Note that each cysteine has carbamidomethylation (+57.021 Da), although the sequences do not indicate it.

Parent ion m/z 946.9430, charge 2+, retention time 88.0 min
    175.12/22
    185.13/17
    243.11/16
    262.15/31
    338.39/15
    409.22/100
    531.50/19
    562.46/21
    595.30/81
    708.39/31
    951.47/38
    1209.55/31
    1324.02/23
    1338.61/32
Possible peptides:
- IAQNEQEEQDLWFSR	99%
Calculated mass: 1891.8701 Da
Mass error: +0.7 ppm
Matched intensity: 70%
Bonds covered: 7 of 14
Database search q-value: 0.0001
Precursor neutral mass: 1891.871 Da
Interpreted peaks:
    175.12/22 [y(1)+]
    185.13/17 [b(2)+]
    243.11/16 [QN internal]
    262.15/31 [y(2)+]
    338.39/15 [n/a]
    409.22/100 [y(3)+]
    531.50/19 [n/a]
    562.46/21 [n/a]
    595.30/81 [y(4)+]
    708.39/31 [n/a]
    951.47/38 [y(7)+]
    1209.55/31 [y(9)+]
    1324.02/23 [n/a]
    1338.61/32 [n/a]

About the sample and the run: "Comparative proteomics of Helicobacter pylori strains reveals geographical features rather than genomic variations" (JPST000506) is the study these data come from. The enzyme used for digestion was trypsin.